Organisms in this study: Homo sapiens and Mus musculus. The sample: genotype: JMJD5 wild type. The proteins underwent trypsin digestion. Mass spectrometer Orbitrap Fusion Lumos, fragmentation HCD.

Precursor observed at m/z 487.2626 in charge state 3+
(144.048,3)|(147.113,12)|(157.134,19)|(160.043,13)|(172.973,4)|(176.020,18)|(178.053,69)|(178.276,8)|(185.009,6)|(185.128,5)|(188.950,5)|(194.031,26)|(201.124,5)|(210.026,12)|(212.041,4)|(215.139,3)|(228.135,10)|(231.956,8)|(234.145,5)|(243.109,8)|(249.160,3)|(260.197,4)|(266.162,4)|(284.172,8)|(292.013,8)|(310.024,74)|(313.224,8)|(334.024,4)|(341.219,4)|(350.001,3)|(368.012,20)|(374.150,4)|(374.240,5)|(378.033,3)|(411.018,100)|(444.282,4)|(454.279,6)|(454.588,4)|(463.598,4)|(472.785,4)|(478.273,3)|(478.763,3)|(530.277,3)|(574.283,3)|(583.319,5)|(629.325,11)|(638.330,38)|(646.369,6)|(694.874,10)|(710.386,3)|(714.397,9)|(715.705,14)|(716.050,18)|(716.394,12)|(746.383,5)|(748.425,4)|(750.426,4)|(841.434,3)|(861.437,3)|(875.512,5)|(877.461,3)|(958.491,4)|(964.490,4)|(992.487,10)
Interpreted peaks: 147.113 y1, 284.172 y2, 454.279 y4, 583.319 y5, 746.383 y6, 638.330 y10²⁺, 694.874 y11²⁺, 185.128 b2, 714.397 b6, 877.461 b7, 266.162 y2-H2O, 629.325 y10-H2O²⁺, 157.134 a2
Leading candidate: ALMRLEYEGLHK
How sure: very high, 99%
Other candidates: none found
Modified residues: none; Calculated monoisotopic mass: 1458.7653 Da; Precursor mass error: +0.4 ppm; Cleavages seen: 7 of 11; Stretches of unproven order: M3-E6, G9-L10